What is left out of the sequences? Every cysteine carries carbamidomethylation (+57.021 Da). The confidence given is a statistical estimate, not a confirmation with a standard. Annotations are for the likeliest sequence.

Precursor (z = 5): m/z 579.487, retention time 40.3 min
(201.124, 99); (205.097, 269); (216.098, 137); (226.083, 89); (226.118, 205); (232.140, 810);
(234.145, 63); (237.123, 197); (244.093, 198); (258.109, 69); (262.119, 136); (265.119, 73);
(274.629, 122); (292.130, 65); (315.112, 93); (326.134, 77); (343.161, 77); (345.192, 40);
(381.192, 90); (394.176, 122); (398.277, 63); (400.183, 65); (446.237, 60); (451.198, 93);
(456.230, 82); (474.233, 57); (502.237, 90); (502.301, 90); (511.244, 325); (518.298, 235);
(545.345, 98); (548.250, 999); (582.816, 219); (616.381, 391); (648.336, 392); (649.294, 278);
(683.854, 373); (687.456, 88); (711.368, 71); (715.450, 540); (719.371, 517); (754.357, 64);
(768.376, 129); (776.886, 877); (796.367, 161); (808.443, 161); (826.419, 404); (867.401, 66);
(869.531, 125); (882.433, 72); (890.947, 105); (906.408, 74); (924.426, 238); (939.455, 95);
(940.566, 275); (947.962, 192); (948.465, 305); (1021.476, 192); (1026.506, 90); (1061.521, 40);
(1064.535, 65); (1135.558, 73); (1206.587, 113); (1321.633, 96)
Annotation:
* 232.140 = y2+
* 446.237 = y4+
* 808.443 = y7+
* 518.298 = y9++
* 582.816 = y10++
* 648.336 = y11++
* 683.854 = y12++
* 719.371 = y13++
* 776.886 = y14++
* 826.419 = y15++
* 890.947 = y16++
* 947.962 = y17++
* 1061.521 = y20++
* 205.097 = b2+
* 262.119 = b3+
* 768.376 = y14-NH3++
* 882.433 = y16-NH3++
* 939.455 = y17-NH3++
* 754.357 = b7-H2O+
* 201.124 = internal VT
* 216.098 = internal NE-CO
* 226.083 = internal NE-H2O
* 237.123 = internal TY-CO
* 244.093 = internal NE
* 258.109 = internal DAA
* 265.119 = internal TY
* 292.130 = internal YAG
* 343.161 = internal VNE
* 400.183 = internal GVNE
* 948.465 = y17++ iso1
Leading candidate: GFGFVTYAGVNEVDAAMEARPHKVDGR
Assignment confidence: near certain
Not ruled out: n/a
Formula: C127H193N37O39S; Calculated mass: 2892.3977 Da; Matched intensity: 54%; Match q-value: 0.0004; Measured neutral mass: 2892.399 Da

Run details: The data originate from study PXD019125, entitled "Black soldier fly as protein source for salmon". Origin (species): Salmo salar. Experimental condition: material: skin mucus; time: 7 weeks of feeding. The proteins were cleaved with trypsin. The instrument in this experiment was Q Exactive; ions were fragmented by HCD.